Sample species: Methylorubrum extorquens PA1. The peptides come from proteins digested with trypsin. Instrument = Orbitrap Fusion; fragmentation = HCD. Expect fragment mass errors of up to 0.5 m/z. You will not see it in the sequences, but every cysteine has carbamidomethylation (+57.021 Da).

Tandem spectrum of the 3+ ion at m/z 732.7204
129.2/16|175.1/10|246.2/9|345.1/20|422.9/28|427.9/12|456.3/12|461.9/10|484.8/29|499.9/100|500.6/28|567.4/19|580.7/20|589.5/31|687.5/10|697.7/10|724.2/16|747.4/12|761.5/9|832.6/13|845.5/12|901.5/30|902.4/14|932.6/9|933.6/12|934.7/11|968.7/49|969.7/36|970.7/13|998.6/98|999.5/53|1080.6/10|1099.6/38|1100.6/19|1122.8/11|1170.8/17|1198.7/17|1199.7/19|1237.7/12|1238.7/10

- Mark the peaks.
  175.1 (y1), 246.2 (y2), 345.1 (y3), 589.5 (y5), 747.4 (y7), 422.9 (y8++), 901.5 (y9), 998.6 (y10), 499.9 (y10++), 567.4 (b5), 427.9 (b8++), 456.3 (b9++), 968.7 (b10), 484.8 (b10++), 1099.6 (b11), 1198.7 (b12), 902.4 (y9 M+1), 969.7 (b10 M+1), 999.5 (y10 M+1), 1100.6 (b11 M+1)

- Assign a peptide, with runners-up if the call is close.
  RVLVVSAEGGMVPGPSAEDVAR
Reliability: 99%

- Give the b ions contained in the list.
  b5, b8, b9, b10, b11 and b12.

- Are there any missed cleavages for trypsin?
  Missed cleavage count: 1; located after R1.

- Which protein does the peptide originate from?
  Universal stress protein (BK022_10360, A0A1S1P5Z4), residues 195 to 216.